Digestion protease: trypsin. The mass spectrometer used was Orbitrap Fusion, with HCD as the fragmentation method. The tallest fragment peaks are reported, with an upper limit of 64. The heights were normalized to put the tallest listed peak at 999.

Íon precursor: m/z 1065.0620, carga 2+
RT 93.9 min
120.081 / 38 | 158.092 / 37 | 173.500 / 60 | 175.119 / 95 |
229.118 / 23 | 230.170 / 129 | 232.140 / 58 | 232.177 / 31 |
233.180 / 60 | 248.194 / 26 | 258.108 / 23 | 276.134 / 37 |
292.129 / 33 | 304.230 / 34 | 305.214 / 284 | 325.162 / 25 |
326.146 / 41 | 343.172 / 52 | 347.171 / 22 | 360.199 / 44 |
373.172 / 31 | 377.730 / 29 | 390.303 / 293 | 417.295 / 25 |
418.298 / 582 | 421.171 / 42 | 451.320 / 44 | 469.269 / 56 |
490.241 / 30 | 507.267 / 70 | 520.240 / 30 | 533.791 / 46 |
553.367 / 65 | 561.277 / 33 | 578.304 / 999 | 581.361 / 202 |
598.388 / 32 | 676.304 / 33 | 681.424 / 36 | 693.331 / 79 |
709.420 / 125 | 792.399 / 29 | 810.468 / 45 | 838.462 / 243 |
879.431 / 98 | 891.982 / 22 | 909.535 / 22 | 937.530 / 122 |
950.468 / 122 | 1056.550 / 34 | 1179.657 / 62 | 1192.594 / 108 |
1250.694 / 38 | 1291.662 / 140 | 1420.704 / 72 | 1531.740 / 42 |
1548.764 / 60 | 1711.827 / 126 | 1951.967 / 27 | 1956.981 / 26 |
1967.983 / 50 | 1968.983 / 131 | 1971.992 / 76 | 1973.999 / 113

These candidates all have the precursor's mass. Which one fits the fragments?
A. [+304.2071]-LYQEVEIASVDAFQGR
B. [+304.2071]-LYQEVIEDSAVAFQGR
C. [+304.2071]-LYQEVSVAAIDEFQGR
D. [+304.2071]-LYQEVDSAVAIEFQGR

Best fit: A
For the b and y ions, the match counts are 21 for A, 17 for B, 14 for C and 14 for D.

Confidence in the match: 0.99
Labelled peaks:
immonium F: 120.081
y1-NH3: 158.092
y1: 175.119
internal EV: 229.118
y2: 232.140
internal QE: 258.108
internal FQ: 276.134
internal YQ: 292.129
cleaved tag: 305.214
y3-NH3: 343.172
internal AFQ: 347.171
y3: 360.199
internal ASVD: 373.172
a1: 390.303
b1: 418.298
internal YQE: 421.171
y4-NH3: 490.241
y4: 507.267
internal YQEV: 520.240
a2: 553.367
y5-NH3: 561.277
y5: 578.304
b2: 581.361
y6-NH3: 676.304
a3: 681.424
y6: 693.331
b3: 709.420
y7: 792.399
a4: 810.468
b4: 838.462
y8: 879.431
a5: 909.535
b5: 937.530
y9: 950.468
precursor-NH3²⁺: 1056.550
b7: 1179.657
y11: 1192.594
b8: 1250.694
y12: 1291.662
y13: 1420.704
y14-NH3: 1531.740
y14: 1548.764
y15: 1711.827